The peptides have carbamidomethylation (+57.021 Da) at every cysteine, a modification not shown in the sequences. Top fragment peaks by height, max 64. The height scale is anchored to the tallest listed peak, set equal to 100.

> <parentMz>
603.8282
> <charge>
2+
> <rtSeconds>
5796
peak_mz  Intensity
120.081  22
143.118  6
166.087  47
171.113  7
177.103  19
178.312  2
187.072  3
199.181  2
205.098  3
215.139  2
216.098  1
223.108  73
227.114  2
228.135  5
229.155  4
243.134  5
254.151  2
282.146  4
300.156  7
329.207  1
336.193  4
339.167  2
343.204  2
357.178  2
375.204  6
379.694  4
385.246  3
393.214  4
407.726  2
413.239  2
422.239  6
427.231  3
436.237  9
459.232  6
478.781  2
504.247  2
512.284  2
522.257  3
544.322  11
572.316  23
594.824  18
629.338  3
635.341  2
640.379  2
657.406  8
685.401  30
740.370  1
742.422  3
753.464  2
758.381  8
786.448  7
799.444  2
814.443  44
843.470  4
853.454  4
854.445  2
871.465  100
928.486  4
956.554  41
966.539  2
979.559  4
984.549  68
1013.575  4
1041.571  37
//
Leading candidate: SRSQILEGLGF - 99%
Modified residues: none; Monoisotopic mass: 1205.6404 Da; Error: +1.2 ppm; Matched intensity: 89%; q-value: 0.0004; Organism: Homo sapiens; Termini: one end was not made by the enzyme
Annotation: y_1 at 166.087, y_2 at 223.108, y_3 at 336.193, y_4 at 393.214, y_5 at 522.257, y_6 at 635.341, b_4 at 459.232, b_5 at 572.316, b_6 at 685.401, b_6++ at 343.204, b_7 at 814.443, b_7++ at 407.726, b_8 at 871.465, b_8++ at 436.237, b_9 at 984.549, b_10 at 1041.571, y_2-H2O at 205.098, y_4-H2O at 375.204, y_5-H2O at 504.247, b_2-NH3 at 227.114, b_8-H2O at 853.454, b_8-NH3 at 854.445, b_8-H2O++ at 427.231, b_9-H2O at 966.539, b_10-H2O++ at 512.284, a_5 at 544.322, a_6 at 657.406, a_7 at 786.448, a_8 at 843.470, a_9 at 956.554, a_10 at 1013.575, prec-H2O++ at 594.824, int. GL-CO at 143.118, int. GL at 171.113, int. EG at 187.072, int. LE-CO at 215.139, int. SQ at 216.098, int. GLG at 228.135, int. LE at 243.134, int. LEG-H2O at 282.146, int. LEG at 300.156, int. EGLG at 357.178, int. ILEG at 413.239, immonium F at 120.081

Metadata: This sample is of Homo sapiens origin. Peptides were generated by digestion with chymotrypsin. The technique used to fragment the peptides was HCD.